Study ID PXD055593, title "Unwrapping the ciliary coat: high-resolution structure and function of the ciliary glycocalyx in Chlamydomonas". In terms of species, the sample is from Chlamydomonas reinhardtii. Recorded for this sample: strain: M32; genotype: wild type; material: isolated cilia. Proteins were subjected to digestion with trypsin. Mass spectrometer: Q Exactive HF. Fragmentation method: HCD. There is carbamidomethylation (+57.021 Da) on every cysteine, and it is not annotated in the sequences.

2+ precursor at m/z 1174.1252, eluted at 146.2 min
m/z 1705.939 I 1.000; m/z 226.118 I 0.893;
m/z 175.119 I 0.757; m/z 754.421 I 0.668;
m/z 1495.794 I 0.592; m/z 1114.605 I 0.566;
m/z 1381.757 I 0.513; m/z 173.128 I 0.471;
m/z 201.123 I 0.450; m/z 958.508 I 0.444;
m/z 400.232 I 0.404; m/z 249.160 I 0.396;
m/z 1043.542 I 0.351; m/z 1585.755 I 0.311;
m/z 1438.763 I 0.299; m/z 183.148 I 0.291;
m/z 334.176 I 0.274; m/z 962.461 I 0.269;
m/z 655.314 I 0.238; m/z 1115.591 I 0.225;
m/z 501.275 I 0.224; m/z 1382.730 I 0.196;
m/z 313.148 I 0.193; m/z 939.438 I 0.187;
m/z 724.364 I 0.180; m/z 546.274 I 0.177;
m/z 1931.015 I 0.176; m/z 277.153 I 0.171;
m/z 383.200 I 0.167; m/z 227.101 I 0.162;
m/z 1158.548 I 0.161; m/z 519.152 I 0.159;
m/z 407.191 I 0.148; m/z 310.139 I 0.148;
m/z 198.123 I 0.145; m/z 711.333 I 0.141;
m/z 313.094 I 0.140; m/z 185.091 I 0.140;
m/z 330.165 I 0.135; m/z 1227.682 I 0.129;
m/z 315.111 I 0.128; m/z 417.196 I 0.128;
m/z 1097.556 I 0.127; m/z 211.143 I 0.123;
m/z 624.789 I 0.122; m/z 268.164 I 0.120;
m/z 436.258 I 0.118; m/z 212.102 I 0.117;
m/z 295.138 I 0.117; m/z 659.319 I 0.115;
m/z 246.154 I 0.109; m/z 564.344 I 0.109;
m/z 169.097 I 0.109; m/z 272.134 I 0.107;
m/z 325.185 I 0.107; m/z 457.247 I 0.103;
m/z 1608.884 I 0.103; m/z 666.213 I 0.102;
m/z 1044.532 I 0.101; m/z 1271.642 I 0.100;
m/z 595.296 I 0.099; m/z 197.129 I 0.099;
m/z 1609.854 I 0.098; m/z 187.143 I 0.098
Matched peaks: 175.119: y1 | 400.232: y3 | 501.275: y4 | 754.421: y7 | 958.508: y9 | 1114.605: y11 | 1227.682: y12 | 1381.757: y14 | 1438.763: y15 | 1495.794: y16 | 1608.884: y17 | 1705.939: y18 | 201.123: b2 | 330.165: b3 | 417.196: b4 | 383.200: y3-NH3 | 1097.556: y11-NH3 | 173.128: a2 | 183.148: int(PL-CO) | 185.091: int(SP) | 198.123: int(PQ-CO) | 211.143: int(PL) | 212.102: int(GGP) | 226.118: int(PQ) | 268.164: int(PLG) | 295.138: int(SPQ-H2O) | 313.148: int(SPQ) | 325.185: int(PLGG) | 436.258: int(PQPL)
Shortlist:
  SLESPQPLGGPGLGVGFPGVTPQR (0.99)
Elemental formula: C105H167N29O32
Monoisotopic mass: 2346.2332 Da
Error: +1.1 ppm
Intensity explained: 62%
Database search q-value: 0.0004
Source protein: EF-hand domain-containing protein (CHLRE_01g051050v5, A8HNF2)
Taxon: Chlamydomonas reinhardtii